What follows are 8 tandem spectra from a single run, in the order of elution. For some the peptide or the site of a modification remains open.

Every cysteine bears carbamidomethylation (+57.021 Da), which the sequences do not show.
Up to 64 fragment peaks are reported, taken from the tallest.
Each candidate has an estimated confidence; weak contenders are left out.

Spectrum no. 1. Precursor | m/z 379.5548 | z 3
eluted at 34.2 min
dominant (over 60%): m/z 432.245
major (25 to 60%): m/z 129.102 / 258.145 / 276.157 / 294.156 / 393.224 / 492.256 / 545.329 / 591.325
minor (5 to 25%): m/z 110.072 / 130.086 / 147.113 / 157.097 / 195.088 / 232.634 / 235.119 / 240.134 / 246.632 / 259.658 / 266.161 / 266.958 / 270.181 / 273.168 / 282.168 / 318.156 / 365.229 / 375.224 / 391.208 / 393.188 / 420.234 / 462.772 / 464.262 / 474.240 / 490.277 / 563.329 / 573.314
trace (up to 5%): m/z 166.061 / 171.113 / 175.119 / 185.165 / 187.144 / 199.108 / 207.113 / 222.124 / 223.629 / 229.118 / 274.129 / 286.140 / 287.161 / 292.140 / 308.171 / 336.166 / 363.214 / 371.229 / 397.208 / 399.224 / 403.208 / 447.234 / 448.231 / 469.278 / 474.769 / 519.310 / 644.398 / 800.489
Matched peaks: 147.113 -> y(1), 276.157 -> y(2), 375.224 -> y(3), 432.245 -> y(4), 545.329 -> y(5), 273.168 -> y(5)^2+, 644.398 -> y(6), 800.489 -> y(8), 469.278 -> y(9)^2+, 199.108 -> b(2), 336.166 -> b(3), 393.188 -> b(4), 492.256 -> b(5), 246.632 -> b(5)^2+, 591.325 -> b(6), 129.102 -> y(1)-H2O, 130.086 -> y(1)-NH3, 258.145 -> y(2)-H2O, 318.156 -> b(3)-H2O, 573.314 -> b(6)-H2O, 287.161 -> b(6)-H2O^2+, 171.113 -> a(2), 308.171 -> a(3), 464.262 -> a(5), 563.329 -> a(6), 157.097 -> internal GV, 195.088 -> internal HG, 229.118 -> internal VE, 235.119 -> internal PH, 270.181 -> internal VLG, 286.140 -> internal GVE, 292.140 -> internal PHG, 294.156 -> internal HGV, 391.208 -> internal PHGV, 393.224 -> internal HGVV, 399.224 -> internal LGVE, 490.277 -> internal PHGVV, 110.072 -> imm. H
Sequences that fit:
1) TPHGVVLGVEK at M+1	very strong
Calculated monoisotopic mass: 1134.6397 Da
Protein match: Proteasome subunit alpha type (A0A0F7SH94)
Protein positions: 42-52
Taxon: Phaffia rhodozyma

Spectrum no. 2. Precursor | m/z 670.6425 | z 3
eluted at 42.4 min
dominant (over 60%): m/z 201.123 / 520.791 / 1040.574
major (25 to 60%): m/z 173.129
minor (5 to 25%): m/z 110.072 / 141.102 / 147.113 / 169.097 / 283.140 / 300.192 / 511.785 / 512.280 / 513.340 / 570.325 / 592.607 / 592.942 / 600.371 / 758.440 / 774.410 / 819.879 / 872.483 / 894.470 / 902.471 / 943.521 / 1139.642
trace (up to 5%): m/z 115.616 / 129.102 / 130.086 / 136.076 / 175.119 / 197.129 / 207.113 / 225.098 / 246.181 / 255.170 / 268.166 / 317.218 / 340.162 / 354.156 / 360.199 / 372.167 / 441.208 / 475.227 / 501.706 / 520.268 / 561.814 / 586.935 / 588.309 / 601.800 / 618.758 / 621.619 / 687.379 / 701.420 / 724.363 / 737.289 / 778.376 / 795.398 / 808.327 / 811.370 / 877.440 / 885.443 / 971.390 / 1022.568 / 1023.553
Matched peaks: 175.119 -> y(1), 360.199 -> y(3), 475.227 -> y(4), 588.309 -> y(5), 687.379 -> y(6), 774.410 -> y(7), 902.471 -> y(8), 520.268 -> y(9)^2+, 601.800 -> y(10)^2+, 819.879 -> y(14)^2+, 592.607 -> y(15)^3+, 621.619 -> y(16)^3+, 372.167 -> b(3), 808.327 -> b(7), 971.390 -> b(8), 618.758 -> b(10)^2+, 885.443 -> y(8)-NH3, 811.370 -> y(14)-NH3^2+, 354.156 -> b(3)-H2O, 207.113 -> a(2), 110.072 -> imm. H, 136.076 -> imm. Y, 592.942 -> y(15)^3+ M+1
Sequences that fit:
1) FSHGSYEYHQSVIDNAR	strong
Calculated monoisotopic mass: 2008.9028 Da
Protein match: Pyruvate kinase (A0A0F7SM74)
Protein positions: 66-82
Taxon: Phaffia rhodozyma

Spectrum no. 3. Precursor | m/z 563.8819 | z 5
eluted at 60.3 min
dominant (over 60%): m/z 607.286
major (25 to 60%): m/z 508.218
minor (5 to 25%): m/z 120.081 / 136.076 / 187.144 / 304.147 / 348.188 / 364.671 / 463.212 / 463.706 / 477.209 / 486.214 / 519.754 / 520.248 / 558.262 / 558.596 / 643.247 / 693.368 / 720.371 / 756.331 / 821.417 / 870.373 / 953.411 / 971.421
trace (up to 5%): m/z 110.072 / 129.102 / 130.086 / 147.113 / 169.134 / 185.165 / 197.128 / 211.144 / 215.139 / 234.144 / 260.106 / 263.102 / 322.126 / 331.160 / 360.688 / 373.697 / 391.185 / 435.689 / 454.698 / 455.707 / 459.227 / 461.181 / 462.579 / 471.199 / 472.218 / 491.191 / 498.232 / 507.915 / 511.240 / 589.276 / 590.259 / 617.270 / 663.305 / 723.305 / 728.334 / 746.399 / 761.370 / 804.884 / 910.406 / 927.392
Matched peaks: 147.113 -> y(1), 663.305 -> y(11)^2+, 761.370 -> y(13)^2+, 507.915 -> y(13)^3+, 804.884 -> y(14)^2+, 746.399 -> b(7), 373.697 -> b(7)^2+, 129.102 -> y(1)-H2O, 130.086 -> y(1)-NH3, 185.165 -> a(2), 110.072 -> imm. H, 136.076 -> imm. Y
Sequences that fit:
1) VLNHPGQIGAGYSPVLDCHTAHIACK	weak

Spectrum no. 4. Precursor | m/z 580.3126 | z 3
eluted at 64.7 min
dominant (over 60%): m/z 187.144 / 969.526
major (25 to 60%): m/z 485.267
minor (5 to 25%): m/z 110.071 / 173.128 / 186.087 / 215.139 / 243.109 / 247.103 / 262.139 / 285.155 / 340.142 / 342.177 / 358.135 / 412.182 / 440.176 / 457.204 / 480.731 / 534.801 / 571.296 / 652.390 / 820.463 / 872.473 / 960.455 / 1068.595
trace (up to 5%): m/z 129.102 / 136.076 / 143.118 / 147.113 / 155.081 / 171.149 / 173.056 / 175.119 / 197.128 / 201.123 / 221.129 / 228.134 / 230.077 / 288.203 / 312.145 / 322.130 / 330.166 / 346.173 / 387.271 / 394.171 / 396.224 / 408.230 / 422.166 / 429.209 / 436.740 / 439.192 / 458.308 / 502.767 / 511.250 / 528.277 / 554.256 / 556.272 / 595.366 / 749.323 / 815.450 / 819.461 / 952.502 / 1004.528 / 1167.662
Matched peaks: 175.119 -> y(1), 288.203 -> y(2), 387.271 -> y(3), 458.308 -> y(4), 595.366 -> y(5), 652.390 -> y(6), 815.450 -> y(7), 408.230 -> y(7)^2+, 872.473 -> y(8), 436.740 -> y(8)^2+, 969.526 -> y(9), 485.267 -> y(9)^2+, 1068.595 -> y(10), 534.801 -> y(10)^2+, 1167.662 -> y(11), 215.139 -> b(2), 330.166 -> b(3), 952.502 -> y(9)-NH3, 197.128 -> b(2)-H2O, 554.256 -> b(6)-H2O, 187.144 -> a(2), 155.081 -> internal PG, 173.056 -> internal N[+0.9840]G, 186.087 -> internal GQ, 228.134 -> internal QV, 230.077 -> internal N[+0.9840]GG, 243.109 -> internal GGQ, 285.155 -> internal GQV, 342.177 -> internal GGQV, 358.135 -> internal N[+0.9840]GGQ, 110.071 -> imm. H, 136.076 -> imm. Y
Sequences that fit:
1) TLN[+0.9840]GGQVVPGYGHAVLR	very strong
Calculated monoisotopic mass: 1737.9162 Da

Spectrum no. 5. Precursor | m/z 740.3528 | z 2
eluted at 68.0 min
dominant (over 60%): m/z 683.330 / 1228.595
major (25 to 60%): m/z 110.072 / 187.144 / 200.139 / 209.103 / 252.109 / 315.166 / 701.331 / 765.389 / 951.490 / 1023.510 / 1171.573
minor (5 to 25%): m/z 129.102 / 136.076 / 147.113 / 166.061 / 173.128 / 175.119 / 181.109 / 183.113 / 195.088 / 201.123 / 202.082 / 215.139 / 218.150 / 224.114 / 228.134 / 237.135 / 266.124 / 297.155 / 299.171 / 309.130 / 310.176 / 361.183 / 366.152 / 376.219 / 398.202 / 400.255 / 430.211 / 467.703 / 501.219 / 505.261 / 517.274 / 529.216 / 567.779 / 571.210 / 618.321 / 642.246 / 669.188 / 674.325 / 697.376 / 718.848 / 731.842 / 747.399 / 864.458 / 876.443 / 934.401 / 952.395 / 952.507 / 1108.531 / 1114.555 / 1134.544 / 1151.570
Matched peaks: 175.119 -> y(1), 361.183 -> y(3), 517.274 -> y(5), 618.321 -> y(6), 765.389 -> y(7), 864.458 -> y(8), 951.490 -> y(9), 1114.555 -> y(10), 1171.573 -> y(11), 1228.595 -> y(12), 683.330 -> y(13)^2+, 252.109 -> b(2), 309.130 -> b(3), 366.152 -> b(4), 529.216 -> b(5), 674.325 -> y(13)-H2O^2+, 224.114 -> a(2), 501.219 -> a(5), 731.842 -> prec-NH3^2+, 195.088 -> internal HG, 315.166 -> internal TGVG, 110.072 -> imm. H, 136.076 -> imm. Y
Sequences that fit:
1) [+43.0058]-AHGGYSVFTGVGER	strong
Calculated monoisotopic mass: 1478.6902 Da
Protein match: ATP synthase subunit beta (A0A0F7ST58)
Protein positions: 237-250
Taxon: Phaffia rhodozyma

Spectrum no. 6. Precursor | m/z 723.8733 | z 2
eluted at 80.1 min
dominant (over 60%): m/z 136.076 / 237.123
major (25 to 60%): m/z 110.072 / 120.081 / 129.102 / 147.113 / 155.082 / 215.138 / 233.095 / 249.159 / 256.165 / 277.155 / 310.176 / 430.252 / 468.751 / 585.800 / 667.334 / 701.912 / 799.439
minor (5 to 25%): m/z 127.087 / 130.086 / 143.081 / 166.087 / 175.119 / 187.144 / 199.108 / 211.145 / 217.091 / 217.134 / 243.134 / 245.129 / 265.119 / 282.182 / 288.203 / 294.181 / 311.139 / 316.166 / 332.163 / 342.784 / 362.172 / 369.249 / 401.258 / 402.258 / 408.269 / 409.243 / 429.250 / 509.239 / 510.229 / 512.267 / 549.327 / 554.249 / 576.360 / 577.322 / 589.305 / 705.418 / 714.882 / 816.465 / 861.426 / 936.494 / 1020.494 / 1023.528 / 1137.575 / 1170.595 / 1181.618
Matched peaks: 147.113 -> y(1), 310.176 -> y(2), 409.243 -> y(3), 799.439 -> y(7), 936.494 -> y(8), 468.751 -> y(8)^2+, 1023.528 -> y(9), 512.267 -> y(9)^2+, 1170.595 -> y(10), 585.800 -> y(10)^2+, 667.334 -> y(11)^2+, 277.155 -> b(2), 1137.575 -> b(10), 129.102 -> y(1)-H2O, 130.086 -> y(1)-NH3, 1020.494 -> b(9)-H2O, 249.159 -> a(2), 311.139 -> internal YF, 110.072 -> imm. H, 120.081 -> imm. F, 136.076 -> imm. Y
Sequences that fit:
1) LYFSHGFSVVYK	very strong
Calculated monoisotopic mass: 1445.7343 Da
Protein match: Ketol-acid reductoisomerase, mitochondrial (A0A0F7SK34)
Protein positions: 169-180
Taxon: Phaffia rhodozyma

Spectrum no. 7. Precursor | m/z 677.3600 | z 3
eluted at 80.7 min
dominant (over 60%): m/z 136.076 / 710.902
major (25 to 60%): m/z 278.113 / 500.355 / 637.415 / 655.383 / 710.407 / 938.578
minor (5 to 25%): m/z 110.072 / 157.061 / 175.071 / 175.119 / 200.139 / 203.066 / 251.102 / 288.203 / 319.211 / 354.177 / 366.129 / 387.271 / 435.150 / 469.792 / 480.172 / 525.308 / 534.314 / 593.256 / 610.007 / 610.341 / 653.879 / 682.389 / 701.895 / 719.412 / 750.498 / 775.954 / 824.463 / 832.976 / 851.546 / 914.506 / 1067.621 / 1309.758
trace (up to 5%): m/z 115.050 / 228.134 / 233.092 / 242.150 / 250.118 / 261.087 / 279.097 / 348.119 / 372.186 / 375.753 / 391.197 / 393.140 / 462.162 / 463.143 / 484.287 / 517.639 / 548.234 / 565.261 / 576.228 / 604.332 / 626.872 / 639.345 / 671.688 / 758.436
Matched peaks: 175.119 -> y(1), 288.203 -> y(2), 387.271 -> y(3), 500.355 -> y(4), 637.415 -> y(5), 319.211 -> y(5)^2+, 750.498 -> y(6), 375.753 -> y(6)^2+, 851.546 -> y(7), 938.578 -> y(8), 469.792 -> y(8)^2+, 1067.621 -> y(9), 534.314 -> y(9)^2+, 1309.758 -> y(10), 655.383 -> y(10)^2+, 719.412 -> y(11)^2+, 775.954 -> y(12)^2+, 832.976 -> y(13)^2+, 914.506 -> y(14)^2+, 610.007 -> y(14)^3+, 203.066 -> b(2), 366.129 -> b(3), 480.172 -> b(4), 593.256 -> b(5), 525.308 -> y(9)-H2O^2+, 710.407 -> y(11)-H2O^2+, 710.902 -> y(11)-NH3^2+, 824.463 -> y(13)-NH3^2+, 348.119 -> b(3)-H2O, 462.162 -> b(4)-H2O, 463.143 -> b(4)-NH3, 576.228 -> b(5)-NH3, 175.071 -> a(2), 565.261 -> a(5), 671.688 -> prec-NH3^3+, 200.139 -> internal NI-CO, 228.134 -> internal NI, 242.150 -> internal IQ, 250.118 -> internal YN-CO, 251.102 -> internal DY-CO, 278.113 -> internal YN, 279.097 -> internal DY, 354.177 -> internal K[+114.0429]E-H2O, 372.186 -> internal K[+114.0429]E, 391.197 -> internal YNI, 393.140 -> internal DYN, 484.287 -> internal IQK[+114.0429], 110.072 -> imm. H, 136.076 -> imm. Y, 610.341 -> y(14)^3+ M+1
Sequences that fit:
1) SDYNIQK[+114.0429]ESTLHLVLR	very strong
Calculated monoisotopic mass: 2029.0593 Da

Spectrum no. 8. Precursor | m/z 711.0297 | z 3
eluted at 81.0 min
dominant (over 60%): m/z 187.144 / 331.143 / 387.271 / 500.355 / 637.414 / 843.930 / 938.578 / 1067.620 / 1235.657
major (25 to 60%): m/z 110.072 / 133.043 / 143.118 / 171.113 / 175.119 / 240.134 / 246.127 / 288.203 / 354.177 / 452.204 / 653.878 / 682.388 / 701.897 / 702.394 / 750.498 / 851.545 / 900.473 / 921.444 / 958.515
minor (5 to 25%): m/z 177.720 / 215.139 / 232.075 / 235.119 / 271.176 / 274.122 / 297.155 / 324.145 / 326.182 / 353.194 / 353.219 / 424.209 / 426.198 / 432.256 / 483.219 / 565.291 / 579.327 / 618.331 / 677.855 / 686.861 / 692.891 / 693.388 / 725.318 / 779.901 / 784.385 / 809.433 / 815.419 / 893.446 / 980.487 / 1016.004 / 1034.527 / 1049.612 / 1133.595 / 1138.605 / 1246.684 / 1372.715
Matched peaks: 175.119 -> y(1), 432.256 -> y(4), 579.327 -> y(5), 809.433 -> y(7), 1138.605 -> y(9), 1235.657 -> y(10), 618.331 -> y(10)^2+, 1372.715 -> y(11), 686.861 -> y(11)^2+, 779.901 -> y(12)^2+, 815.419 -> y(13)^2+, 843.930 -> y(14)^2+, 900.473 -> y(15)^2+, 980.487 -> y(16)^2+, 1016.004 -> y(17)^2+, 171.113 -> b(2), 331.143 -> b(3), 677.855 -> y(11)-H2O^2+, 143.118 -> a(2), 452.204 -> internal GAWH, 110.072 -> imm. H, 133.043 -> imm. C(cam)
Sequences that fit:
1) VACIGAWHPSK[+114.0429]VMFSVAR at M+1	very strong
Calculated monoisotopic mass: 2129.0663 Da
Protein match: 60s ribosomal protein l3 (A0A0F7SSD0)
Protein positions: 250-267
Taxon: Phaffia rhodozyma

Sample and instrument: The analysed material came from Phaffia rhodozyma. Conditions of this sample: strain: CBS 6938; genotype: wild type; material: cells; time: 12 h culture; extract: K-ε-GG ubiquitin remnant peptide enrichment. Protease used: trypsin. Spectra were recorded on Q Exactive HF-X using HCD fragmentation.